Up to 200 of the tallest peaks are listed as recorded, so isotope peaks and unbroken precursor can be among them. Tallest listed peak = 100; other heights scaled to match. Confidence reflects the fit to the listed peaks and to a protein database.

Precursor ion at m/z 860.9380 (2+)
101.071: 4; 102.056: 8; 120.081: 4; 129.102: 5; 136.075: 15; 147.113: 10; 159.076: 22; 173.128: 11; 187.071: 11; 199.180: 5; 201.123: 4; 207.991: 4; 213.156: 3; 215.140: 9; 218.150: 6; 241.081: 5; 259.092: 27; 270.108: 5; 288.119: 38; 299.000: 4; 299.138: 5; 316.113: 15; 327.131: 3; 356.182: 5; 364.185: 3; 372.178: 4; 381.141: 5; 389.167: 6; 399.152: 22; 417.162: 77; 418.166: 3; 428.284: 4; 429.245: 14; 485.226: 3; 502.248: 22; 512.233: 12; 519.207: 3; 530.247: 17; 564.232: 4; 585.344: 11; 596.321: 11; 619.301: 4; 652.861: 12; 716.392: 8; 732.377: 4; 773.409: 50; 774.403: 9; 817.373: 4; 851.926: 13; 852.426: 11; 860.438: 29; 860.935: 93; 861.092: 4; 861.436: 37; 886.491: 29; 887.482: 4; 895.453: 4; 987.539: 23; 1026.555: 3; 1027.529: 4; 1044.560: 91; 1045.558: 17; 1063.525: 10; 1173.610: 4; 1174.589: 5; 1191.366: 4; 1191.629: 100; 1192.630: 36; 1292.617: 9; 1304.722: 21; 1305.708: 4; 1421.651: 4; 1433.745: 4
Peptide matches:
- TGEEIFGTIGMRPNAK, confident
Mods: none
Error: +0.0 ppm
Backbone bonds with an ion: 13 of 15
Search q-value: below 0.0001
Protein match: Protein arginine N-methyltransferase 1 (PRMT1, Q99873)
Location: 327-342
Peak labels: 1191.63 (y11+), 860.94 (precursor++), 1044.56 (y10+), 417.16 (b4+), 773.41 (y7+), 288.12 (b3+), 861.44 (precursor++ 13C), 1192.63 (y11+ 13C), 886.49 (y8+), 259.09 (internal EE), 987.54 (y9+), 159.08 (b2+), 399.15 (b4-H2O+), 502.25 (a5+), 1304.72 (y12+), 530.25 (b5+), 1045.56 (y10+ 13C), 316.11 (internal GEE), 429.25 (y4+), 851.93 (precursor-H2O++), 512.23 (b5-H2O+), 652.86 (y12++), 585.34 (y5+), 596.32 (y11++), 852.43 (precursor-H2O++ 13C), 187.07 (internal GE), 147.11 (y1+), 1292.62 (b12+), 215.14 (internal TI), 102.06 (immonium E), 716.39 (y6+), 218.15 (y2+), 389.17 (a4+), 129.10 (y1-H2O+), 241.08 (internal EE-H2O), 270.11 (b3-H2O+), 372.18 (internal EEI), 201.12 (y2-NH3+), 1433.75 (y13+), 1173.61 (y11-H2O+), 120.08 (immonium F), 817.37 (b8-H2O+), 1027.53 (y10-NH3+), 1026.56 (y10-H2O+), 418.17 (b4+ 13C)

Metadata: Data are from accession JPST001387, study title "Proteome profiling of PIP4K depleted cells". The sample was taken from Homo sapiens. enzyme=trypsin. The peptides were measured on Q Exactive.